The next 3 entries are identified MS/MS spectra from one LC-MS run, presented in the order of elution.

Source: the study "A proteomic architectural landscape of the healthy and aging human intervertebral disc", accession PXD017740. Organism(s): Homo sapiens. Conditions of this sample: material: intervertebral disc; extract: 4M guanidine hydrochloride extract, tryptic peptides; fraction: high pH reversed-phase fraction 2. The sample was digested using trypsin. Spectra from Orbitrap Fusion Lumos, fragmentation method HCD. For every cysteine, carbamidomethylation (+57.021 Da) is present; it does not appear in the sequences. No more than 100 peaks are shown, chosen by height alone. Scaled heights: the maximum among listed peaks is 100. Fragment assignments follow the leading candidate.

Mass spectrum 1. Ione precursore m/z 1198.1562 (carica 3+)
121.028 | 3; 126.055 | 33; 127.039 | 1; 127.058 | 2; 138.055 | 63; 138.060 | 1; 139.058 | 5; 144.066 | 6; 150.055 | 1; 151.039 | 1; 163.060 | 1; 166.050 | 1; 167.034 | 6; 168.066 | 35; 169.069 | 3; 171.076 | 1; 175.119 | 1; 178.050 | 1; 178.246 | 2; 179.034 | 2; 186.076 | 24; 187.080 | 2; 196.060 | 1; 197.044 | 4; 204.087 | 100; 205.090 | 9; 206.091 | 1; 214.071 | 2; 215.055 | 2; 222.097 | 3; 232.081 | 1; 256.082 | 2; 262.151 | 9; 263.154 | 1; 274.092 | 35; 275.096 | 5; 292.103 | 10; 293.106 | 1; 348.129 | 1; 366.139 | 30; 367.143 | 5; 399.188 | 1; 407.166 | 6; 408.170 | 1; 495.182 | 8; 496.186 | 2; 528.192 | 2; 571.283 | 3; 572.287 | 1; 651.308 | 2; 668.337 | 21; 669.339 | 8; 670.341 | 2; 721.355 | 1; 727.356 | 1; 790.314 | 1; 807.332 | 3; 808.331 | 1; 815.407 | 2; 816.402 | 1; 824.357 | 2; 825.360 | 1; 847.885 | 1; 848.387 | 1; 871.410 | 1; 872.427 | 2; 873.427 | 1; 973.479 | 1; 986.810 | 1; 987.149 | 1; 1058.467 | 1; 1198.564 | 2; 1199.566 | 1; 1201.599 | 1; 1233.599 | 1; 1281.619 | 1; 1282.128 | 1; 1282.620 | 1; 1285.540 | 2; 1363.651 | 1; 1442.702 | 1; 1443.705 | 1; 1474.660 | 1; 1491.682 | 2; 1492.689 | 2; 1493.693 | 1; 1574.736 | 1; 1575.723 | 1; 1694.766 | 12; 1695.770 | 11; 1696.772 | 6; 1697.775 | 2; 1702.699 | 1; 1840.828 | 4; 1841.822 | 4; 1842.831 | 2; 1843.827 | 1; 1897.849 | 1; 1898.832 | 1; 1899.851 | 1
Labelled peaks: y1+ = 175.119, y2+ = 262.151, y5+ = 571.283, y6+ = 668.337, y7+ = 815.407, y8+ = 872.427, y9+ = 973.479, b7+ = 824.357, y6-NH3+ = 651.308, b7-NH3+ = 807.332, ox HexNAc fragment = 138.055, ox HexNAc fragment = 144.066, ox HexNAc-2H2O = 168.066, ox HexNAc-H2O = 186.076, ox HexNAc = 204.087, ox NeuAc-H2O = 274.092, ox NeuAc = 292.103, ox HexHexNAc = 366.139, ox Hex2HexNAc = 528.192, Y1++ = 847.885, Y0+ = 1491.682, Y1+ = 1694.766, Y1+Fuc+ = 1840.828, ox HexNAc fragment iso1 = 139.058, ox HexNAc-2H2O iso1 = 169.069, ox HexNAc-H2O iso1 = 187.080, ox HexNAc iso1 = 205.090, ox HexNAc iso2 = 206.091, y2+ iso1 = 263.154, ox NeuAc-H2O iso1 = 275.096, ox NeuAc iso1 = 293.106, ox HexHexNAc iso1 = 367.143, y5+ iso1 = 572.287, y6+ iso1 = 669.339, y6+ iso2 = 670.341, b7-NH3+ iso1 = 808.331, b7+ iso1 = 825.360, Y1++ iso1 = 848.387, y8+ iso1 = 873.427, Y0+ iso1 = 1492.689, Y0+ iso2 = 1493.693, Y1+ iso1 = 1695.770, Y1+ iso2 = 1696.772, Y1+ iso3 = 1697.775, Y1+Fuc+ iso1 = 1841.822, Y1+Fuc+ iso2 = 1842.831, Y1+Fuc+ iso3 = 1843.827
Ranking:
1) FEN[Glycan:HexNAc5Hex4Fuc1NeuAc1]QTGFPPPDSR, fairly high
Elemental formula: C147H226N24O79 | Calculated mass: 3591.4405 Da | Precursor error: +1.7 ppm | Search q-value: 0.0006 | Protein match: Versican core protein (VCAN, P13611)

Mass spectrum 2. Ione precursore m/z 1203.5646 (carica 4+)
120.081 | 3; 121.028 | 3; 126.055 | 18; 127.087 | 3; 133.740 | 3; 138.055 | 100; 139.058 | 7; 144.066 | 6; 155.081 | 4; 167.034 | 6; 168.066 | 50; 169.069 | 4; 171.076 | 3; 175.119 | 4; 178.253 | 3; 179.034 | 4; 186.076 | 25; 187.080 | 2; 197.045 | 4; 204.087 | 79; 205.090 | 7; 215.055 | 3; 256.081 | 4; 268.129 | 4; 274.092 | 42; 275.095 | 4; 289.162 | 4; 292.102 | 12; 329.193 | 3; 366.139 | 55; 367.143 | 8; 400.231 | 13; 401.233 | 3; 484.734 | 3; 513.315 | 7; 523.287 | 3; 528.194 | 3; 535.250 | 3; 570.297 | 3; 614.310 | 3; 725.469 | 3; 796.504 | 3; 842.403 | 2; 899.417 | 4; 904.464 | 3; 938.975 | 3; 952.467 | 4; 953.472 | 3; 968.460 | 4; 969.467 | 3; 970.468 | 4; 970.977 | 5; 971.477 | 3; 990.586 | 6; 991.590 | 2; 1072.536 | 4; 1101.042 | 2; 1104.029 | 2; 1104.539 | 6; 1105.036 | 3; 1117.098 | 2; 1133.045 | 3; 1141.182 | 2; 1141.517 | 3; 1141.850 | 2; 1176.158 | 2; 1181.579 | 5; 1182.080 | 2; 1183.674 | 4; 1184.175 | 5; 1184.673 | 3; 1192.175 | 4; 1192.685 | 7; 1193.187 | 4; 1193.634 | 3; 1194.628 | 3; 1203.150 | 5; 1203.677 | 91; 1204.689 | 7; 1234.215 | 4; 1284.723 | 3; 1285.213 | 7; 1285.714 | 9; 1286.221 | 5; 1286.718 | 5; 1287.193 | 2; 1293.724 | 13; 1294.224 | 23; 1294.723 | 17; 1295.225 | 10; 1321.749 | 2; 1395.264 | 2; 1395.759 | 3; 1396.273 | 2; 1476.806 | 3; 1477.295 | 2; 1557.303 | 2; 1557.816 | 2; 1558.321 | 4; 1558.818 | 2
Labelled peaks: y1+ = 175.119, y4+ = 400.231, y5+ = 513.315, y7+ = 725.469, y8+ = 796.504, y10+ = 990.586, b5-NH3+ = 523.287, ox HexNAc fragment = 138.055, ox HexNAc fragment = 144.066, ox HexNAc-2H2O = 168.066, ox HexNAc-H2O = 186.076, ox HexNAc = 204.087, ox HexHexNAc = 366.139, ox Hex2HexNAc = 528.194, Y0++ = 1192.175, Y1++ = 1293.724, Y2++ = 1395.264, Y4++ = 1557.303, ox HexNAc fragment iso1 = 139.058, ox HexNAc-2H2O iso1 = 169.069, ox HexNAc-H2O iso1 = 187.080, ox HexNAc iso1 = 205.090, ox HexHexNAc iso1 = 367.143, y4+ iso1 = 401.233, y10+ iso1 = 991.590, Y0++ iso1 = 1192.685, Y0++ iso2 = 1193.187, Y1++ iso1 = 1294.224, Y1++ iso2 = 1294.723, Y1++ iso3 = 1295.225, Y2++ iso1 = 1395.759, Y4++ iso1 = 1557.816, Y4++ iso2 = 1558.321, Y4++ iso3 = 1558.818
Ranking:
1) QLINALQINNTAVGHALVLPAGR, glycosylated (about 2426 Da of glycan, composition uncertain), taking the precursor as the M+2 isotope peak, fairly high

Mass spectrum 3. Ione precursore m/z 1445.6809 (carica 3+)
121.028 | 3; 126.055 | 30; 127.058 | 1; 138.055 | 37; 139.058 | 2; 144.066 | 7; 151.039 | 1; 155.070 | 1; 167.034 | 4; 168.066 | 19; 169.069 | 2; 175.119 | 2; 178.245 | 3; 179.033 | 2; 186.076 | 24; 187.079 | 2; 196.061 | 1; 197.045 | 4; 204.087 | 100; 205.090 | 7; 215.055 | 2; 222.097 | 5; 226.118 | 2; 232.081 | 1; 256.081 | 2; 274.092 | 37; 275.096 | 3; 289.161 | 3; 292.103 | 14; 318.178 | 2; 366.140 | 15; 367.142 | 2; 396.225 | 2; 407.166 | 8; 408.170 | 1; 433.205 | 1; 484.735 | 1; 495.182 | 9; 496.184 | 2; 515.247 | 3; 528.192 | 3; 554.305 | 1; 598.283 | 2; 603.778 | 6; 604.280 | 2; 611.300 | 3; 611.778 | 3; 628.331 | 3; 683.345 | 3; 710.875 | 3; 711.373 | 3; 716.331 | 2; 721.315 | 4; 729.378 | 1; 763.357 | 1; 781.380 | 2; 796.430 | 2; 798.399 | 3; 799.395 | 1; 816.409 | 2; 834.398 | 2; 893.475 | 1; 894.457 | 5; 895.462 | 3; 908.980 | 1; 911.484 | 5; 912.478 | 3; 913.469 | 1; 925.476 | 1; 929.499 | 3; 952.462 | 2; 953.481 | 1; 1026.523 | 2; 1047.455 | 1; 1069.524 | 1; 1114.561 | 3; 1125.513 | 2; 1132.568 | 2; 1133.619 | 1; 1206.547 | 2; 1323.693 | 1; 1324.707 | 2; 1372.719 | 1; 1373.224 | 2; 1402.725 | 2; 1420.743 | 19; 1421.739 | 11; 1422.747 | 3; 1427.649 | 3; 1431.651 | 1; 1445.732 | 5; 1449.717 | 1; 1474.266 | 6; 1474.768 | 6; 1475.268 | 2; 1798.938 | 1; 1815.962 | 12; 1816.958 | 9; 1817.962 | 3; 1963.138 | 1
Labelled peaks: y3+ = 318.178, y4+ = 433.205, y6+ = 683.345, y7+ = 796.430, y8+ = 925.476, y9+ = 1026.523, y12+ = 1323.693, y13+ = 1420.743, y13++ = 710.875, y17+ = 1815.962, b5+ = 515.247, b6+ = 628.331, b7+ = 729.378, b8+ = 816.409, b9+ = 929.499, b13+ = 1324.707, y13-H2O+ = 1402.725, y17-NH3+ = 1798.938, b6-NH3+ = 611.300, b7-H2O+ = 711.373, b8-H2O+ = 798.399, b9-H2O+ = 911.484, ox HexNAc fragment = 138.055, ox HexNAc fragment = 144.066, ox HexNAc-2H2O = 168.066, ox HexNAc-H2O = 186.076, ox HexNAc = 204.087, ox NeuAc-H2O = 274.092, ox NeuAc = 292.103, ox HexHexNAc = 366.140, ox Hex2HexNAc = 528.192, Y0++ = 1372.719, Y1++ = 1474.266, internal-PQ = 226.118, internal-IPQG = 396.225, ox HexNAc fragment iso1 = 139.058, ox HexNAc-2H2O iso1 = 169.069, ox HexNAc-H2O iso1 = 187.079, ox HexNAc iso1 = 205.090, ox NeuAc-H2O iso1 = 275.096, ox HexHexNAc iso1 = 367.142, b8-H2O+ iso1 = 799.395, Y0++ iso1 = 1373.224, y13+ iso1 = 1421.739, y13+ iso2 = 1422.747, Y1++ iso1 = 1474.768, Y1++ iso2 = 1475.268, y17+ iso1 = 1816.958, y17+ iso2 = 1817.962
Ranking:
1) IADTN[Glycan:HexNAc4Hex3NeuAc1]ITSIPQGLPPSLTELHLDGNK as its M+1 isotope, fairly high
Elemental formula: C181H297N37O84 | Calculated mass: 4333.0106 Da | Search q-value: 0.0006 | Protein match: Decorin (DCN, P07585)